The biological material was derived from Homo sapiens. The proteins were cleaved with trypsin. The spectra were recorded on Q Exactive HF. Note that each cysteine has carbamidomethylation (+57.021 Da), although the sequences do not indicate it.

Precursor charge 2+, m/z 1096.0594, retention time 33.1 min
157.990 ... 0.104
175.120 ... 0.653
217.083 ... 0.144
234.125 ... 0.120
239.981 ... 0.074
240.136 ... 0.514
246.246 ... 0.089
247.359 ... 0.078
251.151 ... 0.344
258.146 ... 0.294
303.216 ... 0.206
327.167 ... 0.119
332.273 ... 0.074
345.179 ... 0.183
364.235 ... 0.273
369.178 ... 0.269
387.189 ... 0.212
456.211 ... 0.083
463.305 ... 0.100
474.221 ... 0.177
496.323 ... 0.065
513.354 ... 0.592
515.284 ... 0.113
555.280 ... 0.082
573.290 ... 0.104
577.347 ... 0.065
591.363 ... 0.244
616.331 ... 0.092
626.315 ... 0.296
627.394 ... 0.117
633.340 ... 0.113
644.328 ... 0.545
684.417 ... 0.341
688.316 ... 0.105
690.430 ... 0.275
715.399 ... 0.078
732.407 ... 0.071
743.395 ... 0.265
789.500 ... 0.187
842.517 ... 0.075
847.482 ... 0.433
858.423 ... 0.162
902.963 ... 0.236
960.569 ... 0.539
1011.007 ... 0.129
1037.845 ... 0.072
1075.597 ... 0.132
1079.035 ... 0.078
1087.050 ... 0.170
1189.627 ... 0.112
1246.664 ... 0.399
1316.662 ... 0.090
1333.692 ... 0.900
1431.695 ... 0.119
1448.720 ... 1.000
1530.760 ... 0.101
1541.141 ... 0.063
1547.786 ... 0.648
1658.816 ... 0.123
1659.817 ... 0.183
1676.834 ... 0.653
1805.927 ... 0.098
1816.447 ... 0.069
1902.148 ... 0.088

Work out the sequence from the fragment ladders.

The neutral mass is 2190.104 Da for the 2+ precursor at m/z 1096.0594.

Reading from the C-terminal end, the y series starts at water plus a proton (19.018):
y1 175.120: +156.102 = R
y2 303.216: +128.096 = K
y4 513.354: +210.138 = a gap that could be L/I + P
y5 627.394: +114.040 = N
y6 684.417: +57.023 = G
y7 847.482: +163.065 = Y
y8 960.569: +113.087 = L/I
y9 1075.597: +115.028 = D
y11 1246.664: +171.067 = a gap that could be G + N
y12 1333.692: +87.028 = S
y13 1448.720: +115.028 = D
y14 1547.786: +99.066 = V
y15 1676.834: +129.048 = E
Last y ion to whole peptide (MH+): 514.28 = a gap, not read here

The b ions, taken from the N-terminus, build up from a proton (1.007):
b? 258.146: +257.139 = a gap that could be E + K, or R + T
b? 387.189: +129.043 = E
b? 515.284: +128.095 = K
b? 644.328: +129.044 = E
b? 743.395: +99.067 = V
b? 858.423: +115.028 = D

Together the steps give [257.139]EKEVDS[171.067]DLYGN[210.138]KR, with each open stretch written as its mass. Any L could be I.

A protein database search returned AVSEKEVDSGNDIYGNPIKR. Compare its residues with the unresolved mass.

AVS weighs 257.138, for the gap of 257.139.
GN weighs 171.064, for the gap of 171.067.
PI weighs 210.137, for the gap of 210.138.
The peptide's calculated mass is 2190.092 Da.

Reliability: high, 99%
Matched peaks:
- 1448.720: y13
- 1333.692: y12
- 175.120: y1
- 1676.834: y15
- 1547.786: y14
- 513.354: y4
- 644.328: b6
- 960.569: y8
- 240.136: b3-H2O
- 847.482: y7
- 1246.664: y11
- 684.417: y6
- 626.315: b6-H2O
- 258.146: b3
- 369.178: b4-H2O
- 743.395: b7
- 902.963: y16 2+
- 387.189: b4
- 303.216: y2
- 1659.817: y15-NH3
- 345.179: internal SEK
- 474.221: internal SEKE
- 1087.050: precursor-H2O 2+
- 858.423: b8
- 217.083: internal SE
- 1075.597: y9
- 1011.007: y18 2+
- 1658.816: y15-H2O
- 1431.695: y13-NH3
- 327.167: internal SEK-H2O
- 627.394: y5
- 515.284: b5
- 1530.760: y14-NH3
- 616.331: a6
- 1316.662: y12-NH3
- 715.399: a7
- 496.323: y4-NH3